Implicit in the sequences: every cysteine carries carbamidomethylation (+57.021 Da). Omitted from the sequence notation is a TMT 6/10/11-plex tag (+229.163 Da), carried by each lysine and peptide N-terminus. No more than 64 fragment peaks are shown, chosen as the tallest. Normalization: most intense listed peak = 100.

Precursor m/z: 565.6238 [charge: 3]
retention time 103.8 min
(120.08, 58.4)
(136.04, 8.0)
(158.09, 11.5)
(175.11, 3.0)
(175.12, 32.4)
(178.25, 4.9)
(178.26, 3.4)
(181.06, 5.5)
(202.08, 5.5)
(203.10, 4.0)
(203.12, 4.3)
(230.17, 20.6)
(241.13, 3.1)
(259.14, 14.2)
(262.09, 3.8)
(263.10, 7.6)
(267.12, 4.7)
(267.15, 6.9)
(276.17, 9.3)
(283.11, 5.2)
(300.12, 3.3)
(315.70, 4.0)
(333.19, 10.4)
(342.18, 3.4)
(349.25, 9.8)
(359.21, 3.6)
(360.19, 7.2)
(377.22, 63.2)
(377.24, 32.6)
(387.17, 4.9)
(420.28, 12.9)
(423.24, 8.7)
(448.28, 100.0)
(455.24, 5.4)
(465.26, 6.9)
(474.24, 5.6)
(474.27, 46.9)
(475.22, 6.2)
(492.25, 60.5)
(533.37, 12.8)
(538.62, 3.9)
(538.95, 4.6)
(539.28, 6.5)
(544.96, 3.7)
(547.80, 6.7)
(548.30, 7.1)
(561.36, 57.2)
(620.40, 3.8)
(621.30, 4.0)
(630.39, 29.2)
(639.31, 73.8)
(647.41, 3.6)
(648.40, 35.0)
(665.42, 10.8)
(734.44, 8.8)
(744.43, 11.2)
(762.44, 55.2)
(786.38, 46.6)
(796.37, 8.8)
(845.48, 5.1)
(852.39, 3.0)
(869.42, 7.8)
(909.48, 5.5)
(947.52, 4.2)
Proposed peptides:
* FAISNM[+15.9949]FFDTTR	secure
Mods: oxidation on M6 | Precursor error: +9.4 ppm | Backbone bonds with an ion: 11 of 11 | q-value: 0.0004 | From protein: Tryptophanase (tnaA, Q24Q61) | Species: Desulfitobacterium hafniense | Measured neutral mass: 1693.850 Da | Stretches of unproven order: none
Identified fragments:
- imm. F, 120.08
- y1-NH3, 158.09
- internal TT-CO, 175.11
- y1, 175.12
- internal SN, 202.08
- internal TT, 203.10
- whole tag, 230.17
- y2-NH3, 259.14
- internal NM[+15.9949], 262.09
- internal FD, 263.10
- y2, 276.17
- a1, 349.25
- y3-H2O, 359.21
- y3-NH3, 360.19
- y3, 377.22
- b1, 377.24
- a2, 420.28
- b2, 448.28
- y4-H2O, 474.24
- y4-NH3, 475.22
- y4, 492.25
- a3, 533.37
- b3, 561.36
- a4, 620.40
- y5-H2O, 621.30
- b4-H2O, 630.39
- y5, 639.31
- b4, 648.40
- a5, 734.44
- b5-H2O, 744.43
- b5, 762.44
- y6, 786.38
- b6-CH4SO, 845.48
- y7-CH4SO, 869.42
- b6, 909.48

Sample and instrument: This one is from Desulfitobacterium hafniense DCB-2. The sample: strain: DCB-2; material: cells; extract: OFF-Gel peptide fraction; fraction: 04. Cleavage enzyme: trypsin. MS/MS on Orbitrap Fusion Lumos, fragmentation by HCD.